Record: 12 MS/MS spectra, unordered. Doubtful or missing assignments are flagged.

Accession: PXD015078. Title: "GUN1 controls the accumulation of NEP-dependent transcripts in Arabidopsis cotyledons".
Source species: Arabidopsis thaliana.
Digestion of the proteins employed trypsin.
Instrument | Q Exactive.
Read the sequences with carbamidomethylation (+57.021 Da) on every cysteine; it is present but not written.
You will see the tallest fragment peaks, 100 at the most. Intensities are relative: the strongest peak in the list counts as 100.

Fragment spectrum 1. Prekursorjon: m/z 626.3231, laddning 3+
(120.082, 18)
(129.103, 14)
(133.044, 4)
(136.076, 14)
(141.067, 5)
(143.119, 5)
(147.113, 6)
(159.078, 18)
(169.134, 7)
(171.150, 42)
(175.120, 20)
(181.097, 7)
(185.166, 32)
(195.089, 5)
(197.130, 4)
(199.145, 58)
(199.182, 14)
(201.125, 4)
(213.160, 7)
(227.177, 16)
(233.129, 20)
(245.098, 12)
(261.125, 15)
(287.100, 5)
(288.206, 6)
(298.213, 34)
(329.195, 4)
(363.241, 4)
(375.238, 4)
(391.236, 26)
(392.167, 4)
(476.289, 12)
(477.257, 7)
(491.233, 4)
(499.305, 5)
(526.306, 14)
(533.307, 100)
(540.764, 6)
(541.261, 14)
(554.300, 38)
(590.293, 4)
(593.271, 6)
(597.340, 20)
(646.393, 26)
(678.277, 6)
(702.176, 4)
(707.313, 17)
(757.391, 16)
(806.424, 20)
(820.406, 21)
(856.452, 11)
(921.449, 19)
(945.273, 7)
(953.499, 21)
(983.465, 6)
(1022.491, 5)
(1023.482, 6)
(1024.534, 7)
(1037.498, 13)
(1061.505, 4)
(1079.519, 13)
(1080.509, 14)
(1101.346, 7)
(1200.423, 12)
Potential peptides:
1. VVVIGGGDTGTDCIGTSIR | 99%
Precursor mass error: +6.1 ppm
Matched intensity: 41%
Neutral mass: 1875.947 Da
Residues the ladder does not order: I4-T9
What each peak is:
175.120: y1
288.206: y2
375.238: y3
476.289: y4
533.307: y5
646.393: y6
806.424: y7
921.449: y8
1022.491: y9
1079.519: y10
199.145: b2
298.213: b3
1061.505: y10-H2O
171.150: a2
287.100: int. GGGD
133.044: immonium C(cam)

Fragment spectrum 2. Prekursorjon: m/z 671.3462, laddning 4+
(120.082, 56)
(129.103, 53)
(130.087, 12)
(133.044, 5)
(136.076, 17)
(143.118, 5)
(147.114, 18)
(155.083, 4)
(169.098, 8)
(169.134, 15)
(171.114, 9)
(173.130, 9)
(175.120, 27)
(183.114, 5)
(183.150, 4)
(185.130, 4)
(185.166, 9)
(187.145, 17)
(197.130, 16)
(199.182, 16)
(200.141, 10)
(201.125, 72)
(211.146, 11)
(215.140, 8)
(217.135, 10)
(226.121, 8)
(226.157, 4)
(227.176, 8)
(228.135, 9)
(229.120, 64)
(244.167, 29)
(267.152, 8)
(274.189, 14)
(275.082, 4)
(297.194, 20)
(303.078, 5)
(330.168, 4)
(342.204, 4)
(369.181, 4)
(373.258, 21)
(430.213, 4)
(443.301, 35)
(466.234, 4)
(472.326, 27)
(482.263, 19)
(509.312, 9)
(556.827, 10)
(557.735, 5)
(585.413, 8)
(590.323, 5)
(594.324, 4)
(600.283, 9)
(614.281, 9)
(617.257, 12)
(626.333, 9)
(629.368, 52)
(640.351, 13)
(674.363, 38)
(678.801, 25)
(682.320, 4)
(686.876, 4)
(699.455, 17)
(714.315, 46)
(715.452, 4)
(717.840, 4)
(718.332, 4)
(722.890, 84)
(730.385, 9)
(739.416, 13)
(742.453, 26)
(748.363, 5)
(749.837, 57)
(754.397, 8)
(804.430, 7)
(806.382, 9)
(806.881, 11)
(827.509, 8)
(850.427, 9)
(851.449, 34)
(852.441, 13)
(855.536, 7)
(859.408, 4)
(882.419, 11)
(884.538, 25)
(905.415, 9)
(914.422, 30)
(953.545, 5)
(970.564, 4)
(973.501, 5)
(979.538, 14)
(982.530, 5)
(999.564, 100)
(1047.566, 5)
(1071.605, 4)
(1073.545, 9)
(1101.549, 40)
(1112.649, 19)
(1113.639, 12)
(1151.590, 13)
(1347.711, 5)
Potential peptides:
1. TDREDVHM[Oxidation]NIEAALTDLIGEPAKK | 99%
Precursor mass error: +8.4 ppm
Matched intensity: 28%
Neutral mass: 2681.356 Da
Residues the ladder does not order: T1-D5, V6-N9, G19-E20, P21-K23
What each peak is:
147.114: y1
443.301: y4
629.368: y6
742.453: y7
855.536: y8
970.564: y9
1071.605: y10
617.257: b5
557.735: b9²⁺
614.281: b10²⁺
678.801: b11²⁺
714.315: b12²⁺
749.837: b13²⁺
806.382: b14²⁺
914.422: b16²⁺
129.103: y1-H2O
130.087: y1-NH3
953.545: y9-NH3
905.415: b16-H2O²⁺
297.194: int. PAK
330.168: int. LTD
342.204: int. DLI
806.881: b14²⁺+i

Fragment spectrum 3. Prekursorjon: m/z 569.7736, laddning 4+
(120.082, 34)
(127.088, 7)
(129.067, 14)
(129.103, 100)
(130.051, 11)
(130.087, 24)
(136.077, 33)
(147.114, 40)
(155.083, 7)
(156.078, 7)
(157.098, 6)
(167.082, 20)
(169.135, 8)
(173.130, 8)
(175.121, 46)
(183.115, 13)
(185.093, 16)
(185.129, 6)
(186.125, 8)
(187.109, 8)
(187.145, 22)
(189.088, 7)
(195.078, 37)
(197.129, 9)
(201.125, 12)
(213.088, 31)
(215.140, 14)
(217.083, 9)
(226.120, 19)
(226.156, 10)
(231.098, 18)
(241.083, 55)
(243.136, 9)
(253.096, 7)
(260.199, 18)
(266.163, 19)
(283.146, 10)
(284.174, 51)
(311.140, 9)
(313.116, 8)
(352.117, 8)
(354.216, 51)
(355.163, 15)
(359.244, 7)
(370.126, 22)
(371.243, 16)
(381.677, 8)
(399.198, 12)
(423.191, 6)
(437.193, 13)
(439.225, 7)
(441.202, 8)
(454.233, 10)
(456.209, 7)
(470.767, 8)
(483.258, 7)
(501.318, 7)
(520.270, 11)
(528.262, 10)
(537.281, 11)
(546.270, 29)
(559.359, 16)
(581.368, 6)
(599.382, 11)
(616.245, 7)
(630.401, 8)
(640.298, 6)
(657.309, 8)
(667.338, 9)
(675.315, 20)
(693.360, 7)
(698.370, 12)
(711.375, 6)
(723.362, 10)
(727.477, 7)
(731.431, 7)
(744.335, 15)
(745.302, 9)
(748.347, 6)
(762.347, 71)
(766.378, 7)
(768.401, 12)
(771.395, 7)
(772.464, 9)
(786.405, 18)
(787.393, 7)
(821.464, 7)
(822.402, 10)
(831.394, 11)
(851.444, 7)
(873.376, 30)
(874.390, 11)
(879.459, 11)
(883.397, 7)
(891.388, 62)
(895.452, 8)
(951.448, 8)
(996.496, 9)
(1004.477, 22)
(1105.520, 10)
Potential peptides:
1. EEEVKPQETTTLESEFDHK | 99%
Precursor mass error: +7.1 ppm
Matched intensity: 50%
Neutral mass: 2275.065 Da
Residues the ladder does not order: E1-K5, P6-T10
What each peak is:
147.114: y1
284.174: y2
399.198: y3
546.270: y4
675.315: y5
762.347: y6
381.677: y6²⁺
891.388: y7
1004.477: y8
1105.520: y9
831.394: y14²⁺
129.103: y1-H2O
130.087: y1-NH3
266.163: y2-H2O
528.262: y4-H2O
657.309: y5-H2O
744.335: y6-H2O
873.376: y7-H2O
437.193: y7-H2O²⁺
241.083: b2-H2O
370.126: b3-H2O
822.402: b7-H2O
951.448: b8-H2O
231.098: a2
354.216: int. KPQ
355.163: int. PQE
456.209: int. PQET
483.258: int. KPQE
120.082: immonium F

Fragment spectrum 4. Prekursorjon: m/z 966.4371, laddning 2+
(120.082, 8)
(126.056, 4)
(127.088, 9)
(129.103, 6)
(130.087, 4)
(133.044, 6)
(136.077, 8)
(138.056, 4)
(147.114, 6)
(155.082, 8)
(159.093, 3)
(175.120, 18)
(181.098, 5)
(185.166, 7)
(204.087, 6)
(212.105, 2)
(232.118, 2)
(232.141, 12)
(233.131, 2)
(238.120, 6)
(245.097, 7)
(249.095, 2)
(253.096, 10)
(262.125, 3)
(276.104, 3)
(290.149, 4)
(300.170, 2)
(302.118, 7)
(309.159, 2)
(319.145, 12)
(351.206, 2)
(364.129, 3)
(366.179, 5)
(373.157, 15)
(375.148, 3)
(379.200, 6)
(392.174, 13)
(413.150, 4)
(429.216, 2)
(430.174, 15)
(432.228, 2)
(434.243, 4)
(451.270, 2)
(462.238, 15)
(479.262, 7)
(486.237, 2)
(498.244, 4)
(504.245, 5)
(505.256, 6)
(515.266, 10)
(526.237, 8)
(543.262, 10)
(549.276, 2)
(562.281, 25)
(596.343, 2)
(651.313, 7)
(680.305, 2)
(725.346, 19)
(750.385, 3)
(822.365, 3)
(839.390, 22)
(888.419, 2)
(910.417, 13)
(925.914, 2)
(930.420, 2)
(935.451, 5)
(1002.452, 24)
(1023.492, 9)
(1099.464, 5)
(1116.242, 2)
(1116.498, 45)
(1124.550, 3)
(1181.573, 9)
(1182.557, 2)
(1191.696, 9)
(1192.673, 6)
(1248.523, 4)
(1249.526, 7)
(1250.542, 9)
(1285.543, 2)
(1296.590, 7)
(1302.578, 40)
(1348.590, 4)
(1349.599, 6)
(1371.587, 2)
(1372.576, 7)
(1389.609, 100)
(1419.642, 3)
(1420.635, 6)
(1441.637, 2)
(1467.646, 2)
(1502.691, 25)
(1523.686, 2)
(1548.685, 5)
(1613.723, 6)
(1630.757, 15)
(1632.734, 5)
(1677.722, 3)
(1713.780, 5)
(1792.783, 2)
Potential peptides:
1. GPM[Oxidation]QLSWNYNYGLCGR | 99%
Precursor mass error: +7.4 ppm
Matched intensity: 65%
Neutral mass: 1930.860 Da
Residues the ladder does not order: G1-P2
What each peak is:
175.120: y1
232.141: y2
392.174: y3
505.256: y4
562.281: y5
725.346: y6
839.390: y7
1002.452: y8
1116.498: y9
1302.578: y10
1389.609: y11
1502.691: y12
1630.757: y13
155.082: b2
302.118: b3
430.174: b4
543.262: b5
930.420: b8
375.148: y3-NH3
822.365: y7-NH3
1099.464: y9-NH3
1285.543: y10-NH3
1371.587: y11-H2O
1372.576: y11-NH3
1613.723: y13-NH3
1713.780: y14-CH4SO
238.120: b3-CH4SO
366.179: b4-CH4SO
413.150: b4-NH3
479.262: b5-CH4SO
526.237: b5-NH3
1523.686: b13-NH3
127.088: a2
515.266: a5
245.097: int. PM[Oxidation]
276.104: int. M[Oxidation]Q
373.157: int. PM[Oxidation]Q
133.044: immonium C(cam)
136.077: immonium Y
159.093: immonium W

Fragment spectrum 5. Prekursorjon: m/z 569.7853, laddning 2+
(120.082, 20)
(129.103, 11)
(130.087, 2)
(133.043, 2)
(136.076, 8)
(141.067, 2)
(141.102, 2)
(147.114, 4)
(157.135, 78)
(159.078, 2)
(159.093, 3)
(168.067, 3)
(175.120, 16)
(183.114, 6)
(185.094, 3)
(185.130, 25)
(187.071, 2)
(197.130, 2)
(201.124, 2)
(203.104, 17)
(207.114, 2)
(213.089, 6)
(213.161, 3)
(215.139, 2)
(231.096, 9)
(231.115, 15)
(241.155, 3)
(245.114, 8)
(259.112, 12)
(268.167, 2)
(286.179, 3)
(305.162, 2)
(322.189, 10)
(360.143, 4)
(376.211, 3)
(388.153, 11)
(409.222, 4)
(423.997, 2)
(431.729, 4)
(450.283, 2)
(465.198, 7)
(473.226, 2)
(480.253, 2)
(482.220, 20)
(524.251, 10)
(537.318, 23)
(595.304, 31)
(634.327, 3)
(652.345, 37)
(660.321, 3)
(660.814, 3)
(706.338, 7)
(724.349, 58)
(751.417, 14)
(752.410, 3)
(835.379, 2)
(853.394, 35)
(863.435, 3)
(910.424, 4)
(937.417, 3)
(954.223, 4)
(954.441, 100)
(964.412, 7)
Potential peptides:
1. AITEELCFR | 99%
Precursor mass error: +6.3 ppm
Matched intensity: 62%
Neutral mass: 1137.556 Da
Residues the ladder does not order: A1-I2
What each peak is:
175.120: y1
322.189: y2
482.220: y3
595.304: y4
724.349: y5
853.394: y6
954.441: y7
185.130: b2
286.179: b3
305.162: y2-NH3
465.198: y3-NH3
706.338: y5-H2O
835.379: y6-H2O
937.417: y7-NH3
268.167: b3-H2O
157.135: a2
197.130: int. IT-H2O
215.139: int. IT
360.143: int. TEE
473.226: int. ITEE
120.082: immonium F
133.043: immonium C(cam)

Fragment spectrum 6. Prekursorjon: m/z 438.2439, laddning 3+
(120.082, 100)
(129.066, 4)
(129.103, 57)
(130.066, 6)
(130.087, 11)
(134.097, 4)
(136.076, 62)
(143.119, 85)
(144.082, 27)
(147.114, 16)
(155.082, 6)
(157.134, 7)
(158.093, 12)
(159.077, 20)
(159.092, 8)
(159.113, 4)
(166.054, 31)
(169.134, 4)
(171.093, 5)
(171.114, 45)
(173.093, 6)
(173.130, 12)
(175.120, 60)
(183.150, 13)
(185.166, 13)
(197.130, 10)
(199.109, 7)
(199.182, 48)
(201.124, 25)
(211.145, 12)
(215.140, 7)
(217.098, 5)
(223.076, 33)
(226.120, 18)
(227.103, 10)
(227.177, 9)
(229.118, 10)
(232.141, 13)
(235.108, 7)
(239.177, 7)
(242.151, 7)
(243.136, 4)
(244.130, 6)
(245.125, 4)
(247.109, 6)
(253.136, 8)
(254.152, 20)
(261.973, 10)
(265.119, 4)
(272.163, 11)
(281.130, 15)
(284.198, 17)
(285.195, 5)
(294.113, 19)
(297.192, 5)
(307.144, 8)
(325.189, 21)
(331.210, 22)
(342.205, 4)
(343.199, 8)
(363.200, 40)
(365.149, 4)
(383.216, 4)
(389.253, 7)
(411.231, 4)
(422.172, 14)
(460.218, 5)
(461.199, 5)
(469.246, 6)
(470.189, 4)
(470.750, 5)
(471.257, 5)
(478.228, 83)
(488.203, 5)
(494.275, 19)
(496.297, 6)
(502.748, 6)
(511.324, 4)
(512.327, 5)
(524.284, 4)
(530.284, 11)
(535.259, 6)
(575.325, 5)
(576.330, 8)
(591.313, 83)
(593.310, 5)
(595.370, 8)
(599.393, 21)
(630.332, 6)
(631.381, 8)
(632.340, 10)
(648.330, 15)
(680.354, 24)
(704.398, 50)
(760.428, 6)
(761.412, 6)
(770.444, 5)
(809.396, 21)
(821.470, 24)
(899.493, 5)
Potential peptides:
1. LDEVAAAIGPQTK | 40%
Neutral mass: 1311.710 Da
What each peak is:
147.114: y1
530.284: y5
229.118: b2
129.103: y1-H2O
130.087: y1-NH3
591.313: y12-H2O²⁺
201.124: a2

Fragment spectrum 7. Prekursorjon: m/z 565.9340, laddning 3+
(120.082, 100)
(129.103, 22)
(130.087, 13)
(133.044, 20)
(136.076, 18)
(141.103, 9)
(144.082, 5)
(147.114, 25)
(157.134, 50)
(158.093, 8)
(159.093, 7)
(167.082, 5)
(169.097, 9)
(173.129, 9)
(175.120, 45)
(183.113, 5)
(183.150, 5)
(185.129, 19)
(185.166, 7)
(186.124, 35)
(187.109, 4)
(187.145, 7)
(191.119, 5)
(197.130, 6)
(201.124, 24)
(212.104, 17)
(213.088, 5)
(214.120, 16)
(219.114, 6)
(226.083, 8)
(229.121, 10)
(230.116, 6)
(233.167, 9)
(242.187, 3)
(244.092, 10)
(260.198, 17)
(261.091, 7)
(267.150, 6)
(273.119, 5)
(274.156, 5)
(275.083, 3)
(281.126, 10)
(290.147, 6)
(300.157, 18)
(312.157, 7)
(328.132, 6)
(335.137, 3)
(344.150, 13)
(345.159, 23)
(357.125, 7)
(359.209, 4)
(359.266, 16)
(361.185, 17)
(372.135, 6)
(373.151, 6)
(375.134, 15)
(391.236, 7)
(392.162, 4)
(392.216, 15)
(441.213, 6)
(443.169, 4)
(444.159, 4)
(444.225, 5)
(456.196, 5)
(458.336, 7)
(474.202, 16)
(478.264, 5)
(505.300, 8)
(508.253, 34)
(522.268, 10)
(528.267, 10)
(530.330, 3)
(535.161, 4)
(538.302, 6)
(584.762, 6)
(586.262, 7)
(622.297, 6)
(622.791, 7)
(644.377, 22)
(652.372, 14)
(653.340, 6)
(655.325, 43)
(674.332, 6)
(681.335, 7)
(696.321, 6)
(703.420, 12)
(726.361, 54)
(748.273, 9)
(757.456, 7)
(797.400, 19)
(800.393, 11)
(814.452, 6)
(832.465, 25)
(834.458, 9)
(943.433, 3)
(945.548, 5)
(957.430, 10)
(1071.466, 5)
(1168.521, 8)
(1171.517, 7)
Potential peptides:
1. AIDLDPNCAAFFADR | 99%
Precursor mass error: +4.7 ppm
Matched intensity: 40%
Neutral mass: 1694.780 Da
Residues the ladder does not order: A1-I2, L4-D5
What each peak is:
175.120: y1
290.147: y2
361.185: y3
508.253: y4
655.325: y5
726.361: y6
797.400: y7
957.430: y8
1071.466: y9
1168.521: y10
584.762: y10²⁺
185.129: b2
300.157: b3
528.267: b5
158.093: y1-NH3
273.119: y2-NH3
1171.517: b11-NH3
157.134: a2
372.135: int. PNC
120.082: immonium F
133.044: immonium C(cam)

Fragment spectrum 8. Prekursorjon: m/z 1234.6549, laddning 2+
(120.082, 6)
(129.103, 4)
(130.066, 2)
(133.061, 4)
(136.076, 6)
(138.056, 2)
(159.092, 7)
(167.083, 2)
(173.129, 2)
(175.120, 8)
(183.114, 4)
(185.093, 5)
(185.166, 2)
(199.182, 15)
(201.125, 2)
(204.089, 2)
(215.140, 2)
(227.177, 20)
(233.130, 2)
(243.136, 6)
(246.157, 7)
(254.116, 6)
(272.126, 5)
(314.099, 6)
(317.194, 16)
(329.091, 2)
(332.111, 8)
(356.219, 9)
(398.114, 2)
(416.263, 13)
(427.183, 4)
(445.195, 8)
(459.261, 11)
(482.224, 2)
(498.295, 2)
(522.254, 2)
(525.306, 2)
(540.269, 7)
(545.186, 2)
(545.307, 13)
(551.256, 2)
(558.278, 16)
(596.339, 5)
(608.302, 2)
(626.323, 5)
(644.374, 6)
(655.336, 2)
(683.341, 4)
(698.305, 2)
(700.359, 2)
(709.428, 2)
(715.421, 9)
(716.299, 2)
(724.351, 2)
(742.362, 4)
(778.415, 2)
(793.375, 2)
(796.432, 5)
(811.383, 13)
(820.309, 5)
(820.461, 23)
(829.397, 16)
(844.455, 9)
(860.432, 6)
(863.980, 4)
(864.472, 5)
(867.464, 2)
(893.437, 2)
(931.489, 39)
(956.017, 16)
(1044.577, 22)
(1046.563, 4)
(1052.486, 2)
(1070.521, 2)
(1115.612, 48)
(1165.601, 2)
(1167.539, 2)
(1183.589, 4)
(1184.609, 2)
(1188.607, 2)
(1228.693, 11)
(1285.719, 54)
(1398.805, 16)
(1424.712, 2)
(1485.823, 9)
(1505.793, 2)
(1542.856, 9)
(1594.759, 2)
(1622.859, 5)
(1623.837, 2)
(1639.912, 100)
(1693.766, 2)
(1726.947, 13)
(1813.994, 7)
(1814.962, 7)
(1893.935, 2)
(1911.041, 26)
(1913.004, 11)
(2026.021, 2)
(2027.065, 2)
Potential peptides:
1. ILESDPSSPGSLGIAISEAVEVAAR | 99%
Precursor mass error: +5.9 ppm
Matched intensity: 79%
Neutral mass: 2467.295 Da
Residues the ladder does not order: S4-D5
What each peak is:
175.120: y1
246.157: y2
317.194: y3
416.263: y4
545.307: y5
644.374: y6
715.421: y7
844.455: y8
931.489: y9
1044.577: y10
1115.612: y11
1228.693: y12
1285.719: y13
1398.805: y14
1485.823: y15
1542.856: y16
1639.912: y17
820.461: y17²⁺
1726.947: y18
863.980: y18²⁺
1813.994: y19
1911.041: y20
956.017: y20²⁺
227.177: b2
356.219: b3
558.278: b5
655.336: b6
742.362: b7
829.397: b8
1070.521: b11
1183.589: b12
540.269: b5-H2O
724.351: b7-H2O
811.383: b8-H2O
1052.486: b11-H2O
199.182: a2
167.083: int. PS-H2O
173.129: int. SL-CO
183.114: int. SL-H2O
185.093: int. PS
201.125: int. SL
215.140: int. LE-CO
243.136: int. LE
254.116: int. PSS-H2O
272.126: int. PSS
314.099: int. ESD-H2O
332.111: int. ESD
445.195: int. LESD
525.306: int. PGSLGI

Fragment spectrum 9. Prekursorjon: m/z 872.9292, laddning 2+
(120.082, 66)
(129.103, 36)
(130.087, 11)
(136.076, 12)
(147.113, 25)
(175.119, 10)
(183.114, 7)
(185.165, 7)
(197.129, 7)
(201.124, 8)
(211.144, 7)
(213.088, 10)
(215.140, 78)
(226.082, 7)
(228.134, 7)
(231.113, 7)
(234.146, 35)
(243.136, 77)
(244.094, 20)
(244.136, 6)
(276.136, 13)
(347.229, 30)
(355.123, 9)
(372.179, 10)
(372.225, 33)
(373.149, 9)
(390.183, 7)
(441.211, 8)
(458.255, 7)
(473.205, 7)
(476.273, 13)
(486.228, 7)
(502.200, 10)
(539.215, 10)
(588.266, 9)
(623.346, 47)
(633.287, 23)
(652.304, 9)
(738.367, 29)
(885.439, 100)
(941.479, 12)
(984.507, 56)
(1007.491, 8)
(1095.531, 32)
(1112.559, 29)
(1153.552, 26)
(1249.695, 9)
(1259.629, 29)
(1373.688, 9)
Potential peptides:
1. LEENFQVFDFELSK | 99%
Precursor mass error: +4.7 ppm
Matched intensity: 80%
Neutral mass: 1743.844 Da
Residues the ladder does not order: L1-E2
What each peak is:
147.113: y1
234.146: y2
347.229: y3
476.273: y4
623.346: y5
738.367: y6
885.439: y7
984.507: y8
1112.559: y9
1259.629: y10
1373.688: y11
243.136: b2
372.179: b3
486.228: b4
633.287: b5
1007.491: b8
129.103: y1-H2O
130.087: y1-NH3
458.255: y4-H2O
1095.531: y9-NH3
215.140: a2
183.114: int. LS-H2O
201.124: int. LS
226.082: int. EN-H2O
228.134: int. QV
244.094: int. EN
276.136: int. FQ
539.215: int. FDFE
120.082: immonium F

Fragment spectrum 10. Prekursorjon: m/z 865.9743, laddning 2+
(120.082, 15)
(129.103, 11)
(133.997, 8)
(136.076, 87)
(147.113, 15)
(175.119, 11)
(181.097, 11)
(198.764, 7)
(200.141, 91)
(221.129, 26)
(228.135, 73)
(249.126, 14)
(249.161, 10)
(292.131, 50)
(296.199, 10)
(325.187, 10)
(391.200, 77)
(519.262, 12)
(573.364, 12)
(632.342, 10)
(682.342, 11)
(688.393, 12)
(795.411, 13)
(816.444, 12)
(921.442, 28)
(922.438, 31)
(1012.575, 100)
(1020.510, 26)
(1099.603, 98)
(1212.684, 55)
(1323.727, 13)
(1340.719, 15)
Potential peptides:
1. NLYQLSPVQDLELAK | 99%
Precursor mass error: +5.2 ppm
Matched intensity: 77%
Neutral mass: 1729.934 Da
Residues the ladder does not order: N1-L2, P7-V8, L11-A14
What each peak is:
147.113: y1
573.364: y5
688.393: y6
816.444: y7
1012.575: y9
1099.603: y10
1212.684: y11
228.135: b2
391.200: b3
519.262: b4
632.342: b5
129.103: y1-H2O
1323.727: y12-NH3
200.141: a2
292.131: int. YQ
325.187: int. PVQ
682.342: int. PVQDLE
136.076: immonium Y

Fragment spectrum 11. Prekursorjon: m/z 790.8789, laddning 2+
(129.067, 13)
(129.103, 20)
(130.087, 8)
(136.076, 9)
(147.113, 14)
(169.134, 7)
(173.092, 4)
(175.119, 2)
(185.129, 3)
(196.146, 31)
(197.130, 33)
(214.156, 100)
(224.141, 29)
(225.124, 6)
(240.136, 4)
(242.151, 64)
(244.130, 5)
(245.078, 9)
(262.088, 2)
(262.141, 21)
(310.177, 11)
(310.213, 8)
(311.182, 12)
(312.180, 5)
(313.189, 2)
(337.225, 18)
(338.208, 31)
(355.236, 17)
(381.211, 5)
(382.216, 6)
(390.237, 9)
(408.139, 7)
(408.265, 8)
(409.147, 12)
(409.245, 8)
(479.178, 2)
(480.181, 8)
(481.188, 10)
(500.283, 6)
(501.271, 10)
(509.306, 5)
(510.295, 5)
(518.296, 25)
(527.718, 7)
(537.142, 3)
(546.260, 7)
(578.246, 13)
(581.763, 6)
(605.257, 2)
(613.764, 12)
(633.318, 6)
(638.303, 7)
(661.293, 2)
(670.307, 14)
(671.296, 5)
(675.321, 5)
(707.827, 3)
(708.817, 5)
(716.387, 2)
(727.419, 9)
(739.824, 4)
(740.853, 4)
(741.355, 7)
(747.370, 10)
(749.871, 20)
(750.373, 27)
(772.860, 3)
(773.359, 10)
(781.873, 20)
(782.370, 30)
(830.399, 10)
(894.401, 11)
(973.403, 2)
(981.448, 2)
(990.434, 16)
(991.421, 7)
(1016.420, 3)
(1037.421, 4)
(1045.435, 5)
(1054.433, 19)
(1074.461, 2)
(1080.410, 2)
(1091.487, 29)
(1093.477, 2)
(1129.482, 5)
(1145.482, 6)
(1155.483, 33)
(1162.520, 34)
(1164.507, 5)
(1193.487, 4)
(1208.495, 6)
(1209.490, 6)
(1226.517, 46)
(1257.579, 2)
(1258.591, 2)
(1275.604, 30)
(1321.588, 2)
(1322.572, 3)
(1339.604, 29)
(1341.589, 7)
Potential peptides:
1. QIIATCM[Oxidation]NDQKDK | 99%
Precursor mass error: +6.2 ppm
Matched intensity: 68%
Neutral mass: 1579.743 Da
Residues the ladder does not order: Q1-I2
What each peak is:
147.113: y1
262.141: y2
390.237: y3
518.296: y4
633.318: y5
747.370: y6
894.401: y7
1054.433: y8
527.718: y8²⁺
1155.483: y9
578.246: y9²⁺
1226.517: y10
613.764: y10²⁺
1339.604: y11
670.307: y11²⁺
242.151: b2
355.236: b3
129.103: y1-H2O
130.087: y1-NH3
244.130: y2-H2O
500.283: y4-H2O
501.271: y4-NH3
830.399: y7-CH4SO
990.434: y8-CH4SO
1091.487: y9-CH4SO
1162.520: y10-CH4SO
1209.490: y10-NH3
581.763: y10-CH4SO²⁺
1275.604: y11-CH4SO
1321.588: y11-H2O
1322.572: y11-NH3
638.303: y11-CH4SO²⁺
224.141: b2-H2O
225.124: b2-NH3
337.225: b3-H2O
338.208: b3-NH3
408.265: b4-H2O
409.245: b4-NH3
509.306: b5-H2O
510.295: b5-NH3
708.817: b12-H2O²⁺
214.156: a2
781.873: p-H2O²⁺
782.370: p-NH3²⁺
173.092: int. AT
185.129: int. IA
262.088: int. TC
537.142: int. CM[Oxidation]ND

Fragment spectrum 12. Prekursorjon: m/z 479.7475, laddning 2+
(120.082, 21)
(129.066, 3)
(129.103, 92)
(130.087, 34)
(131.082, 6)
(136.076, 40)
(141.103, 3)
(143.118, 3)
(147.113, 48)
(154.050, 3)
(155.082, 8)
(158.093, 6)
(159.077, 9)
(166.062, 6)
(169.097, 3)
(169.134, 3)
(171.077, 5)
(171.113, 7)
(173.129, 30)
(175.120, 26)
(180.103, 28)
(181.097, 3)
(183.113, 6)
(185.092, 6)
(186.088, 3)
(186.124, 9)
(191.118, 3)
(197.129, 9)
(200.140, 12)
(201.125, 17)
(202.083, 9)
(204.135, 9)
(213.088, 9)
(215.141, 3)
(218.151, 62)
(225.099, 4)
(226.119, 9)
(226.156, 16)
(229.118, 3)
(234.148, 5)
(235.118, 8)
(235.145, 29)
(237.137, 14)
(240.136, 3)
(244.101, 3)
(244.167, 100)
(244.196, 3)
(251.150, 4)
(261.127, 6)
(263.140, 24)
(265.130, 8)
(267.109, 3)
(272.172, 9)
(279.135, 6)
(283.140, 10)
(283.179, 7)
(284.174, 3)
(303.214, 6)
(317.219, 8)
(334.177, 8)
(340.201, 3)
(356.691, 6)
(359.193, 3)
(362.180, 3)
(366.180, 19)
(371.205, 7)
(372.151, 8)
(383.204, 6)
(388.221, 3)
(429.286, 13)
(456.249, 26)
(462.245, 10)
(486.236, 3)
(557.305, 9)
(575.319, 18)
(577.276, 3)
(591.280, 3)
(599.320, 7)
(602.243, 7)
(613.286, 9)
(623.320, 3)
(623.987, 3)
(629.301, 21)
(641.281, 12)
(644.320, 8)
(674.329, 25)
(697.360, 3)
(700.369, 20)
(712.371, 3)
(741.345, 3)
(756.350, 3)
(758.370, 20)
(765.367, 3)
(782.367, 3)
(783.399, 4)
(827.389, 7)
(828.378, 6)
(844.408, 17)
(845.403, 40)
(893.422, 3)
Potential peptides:
1. ISNSTPDPK | 99%
Precursor mass error: +3.9 ppm
Matched intensity: 38%
Neutral mass: 957.480 Da
Residues the ladder does not order: S4-T5
What each peak is:
147.113: y1
244.167: y2
359.193: y3
456.249: y4
644.320: y6
758.370: y7
845.403: y8
201.125: b2
129.103: y1-H2O
130.087: y1-NH3
226.156: y2-H2O
741.345: y7-NH3
827.389: y8-H2O
828.378: y8-NH3
183.113: b2-H2O
173.129: a2